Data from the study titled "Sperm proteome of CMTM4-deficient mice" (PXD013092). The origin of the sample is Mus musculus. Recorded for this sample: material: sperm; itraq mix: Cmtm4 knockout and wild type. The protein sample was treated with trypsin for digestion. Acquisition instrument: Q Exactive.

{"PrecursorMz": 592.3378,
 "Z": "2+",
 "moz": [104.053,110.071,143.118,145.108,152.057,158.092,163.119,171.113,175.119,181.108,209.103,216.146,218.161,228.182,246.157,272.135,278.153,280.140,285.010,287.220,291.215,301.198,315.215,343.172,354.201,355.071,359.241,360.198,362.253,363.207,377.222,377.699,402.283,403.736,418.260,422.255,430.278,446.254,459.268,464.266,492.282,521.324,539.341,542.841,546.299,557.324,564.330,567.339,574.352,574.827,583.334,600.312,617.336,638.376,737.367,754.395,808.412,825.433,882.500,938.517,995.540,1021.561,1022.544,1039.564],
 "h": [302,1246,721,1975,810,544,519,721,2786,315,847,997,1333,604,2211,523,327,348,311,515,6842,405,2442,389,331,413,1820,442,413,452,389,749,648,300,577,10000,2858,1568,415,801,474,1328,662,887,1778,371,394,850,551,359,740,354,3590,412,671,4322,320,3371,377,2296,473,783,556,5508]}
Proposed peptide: (+144.10)-TLAHGSNALR
Est. probability: 0.75
Other possibilities: other (0.25)
Neutral mass: 1182.661 Da
Peak annotations:
- 110.07: Imm-H
- 145.11: intact tag
- 158.09: y1-17
- 175.12: y1
- 218.16: a1
- 246.16: b1
- 359.24: b2
- 377.70: y7^2
- 402.28: a3
- 430.28: b3
- 539.34: a4
- 567.34: b4
- 583.33: precursor-18^2
- 600.31: y6-17
- 617.34: y6
- 737.37: y7-17
- 754.40: y7
- 808.41: b7-17
- 825.43: b7
- 938.52: y9